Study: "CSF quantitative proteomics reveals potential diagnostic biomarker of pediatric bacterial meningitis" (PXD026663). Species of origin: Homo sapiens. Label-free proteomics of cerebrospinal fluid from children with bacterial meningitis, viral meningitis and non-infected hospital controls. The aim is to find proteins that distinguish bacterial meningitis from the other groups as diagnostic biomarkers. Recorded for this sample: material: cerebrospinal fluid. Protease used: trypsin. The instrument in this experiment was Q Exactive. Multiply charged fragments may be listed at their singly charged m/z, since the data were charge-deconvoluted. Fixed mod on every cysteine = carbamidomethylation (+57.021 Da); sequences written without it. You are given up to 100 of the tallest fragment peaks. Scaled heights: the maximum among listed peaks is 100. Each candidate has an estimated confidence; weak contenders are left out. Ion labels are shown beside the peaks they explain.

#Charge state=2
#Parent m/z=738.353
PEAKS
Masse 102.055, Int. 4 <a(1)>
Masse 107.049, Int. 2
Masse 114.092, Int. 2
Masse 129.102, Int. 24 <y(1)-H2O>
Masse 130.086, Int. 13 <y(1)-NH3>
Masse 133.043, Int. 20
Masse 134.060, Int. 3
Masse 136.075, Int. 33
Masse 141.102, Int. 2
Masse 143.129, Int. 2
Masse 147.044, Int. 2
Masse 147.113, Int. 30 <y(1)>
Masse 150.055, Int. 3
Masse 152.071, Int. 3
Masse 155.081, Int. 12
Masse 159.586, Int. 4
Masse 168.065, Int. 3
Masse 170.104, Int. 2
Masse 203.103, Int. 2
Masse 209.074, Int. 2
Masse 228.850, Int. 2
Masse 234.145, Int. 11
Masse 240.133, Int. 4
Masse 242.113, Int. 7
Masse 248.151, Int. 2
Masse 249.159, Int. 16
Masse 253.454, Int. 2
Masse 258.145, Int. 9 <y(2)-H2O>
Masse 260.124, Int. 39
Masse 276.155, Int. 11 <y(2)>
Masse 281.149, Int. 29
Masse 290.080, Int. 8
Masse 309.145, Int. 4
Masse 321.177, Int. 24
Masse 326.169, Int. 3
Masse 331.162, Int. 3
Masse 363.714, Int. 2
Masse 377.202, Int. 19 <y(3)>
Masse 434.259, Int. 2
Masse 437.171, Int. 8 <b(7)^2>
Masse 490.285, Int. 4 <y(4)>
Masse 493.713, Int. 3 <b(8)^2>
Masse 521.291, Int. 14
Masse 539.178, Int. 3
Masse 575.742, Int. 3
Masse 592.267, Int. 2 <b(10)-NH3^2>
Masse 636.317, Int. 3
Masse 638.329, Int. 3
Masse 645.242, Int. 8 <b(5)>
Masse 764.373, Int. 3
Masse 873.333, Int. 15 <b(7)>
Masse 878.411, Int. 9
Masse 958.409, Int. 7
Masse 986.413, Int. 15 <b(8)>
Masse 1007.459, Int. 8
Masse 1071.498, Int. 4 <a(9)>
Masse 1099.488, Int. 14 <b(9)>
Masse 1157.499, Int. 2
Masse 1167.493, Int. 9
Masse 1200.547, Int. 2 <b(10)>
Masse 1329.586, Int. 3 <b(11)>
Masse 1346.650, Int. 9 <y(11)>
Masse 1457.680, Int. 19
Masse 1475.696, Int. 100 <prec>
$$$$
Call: ERDEDNNLLTEK
Match confidence: 99%
Mods: none
Molecular formula: C59H98N18O26
Calculated monoisotopic mass: 1474.6900 Da
Bond coverage: 7 of 11
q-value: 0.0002
Protein match: SPARC (SPARC, P09486)
Protein positions: 180-191
Precursor neutral mass: 1474.691 Da
Peptide ends: one end was not made by the enzyme
Stretches of unproven order: R2-D5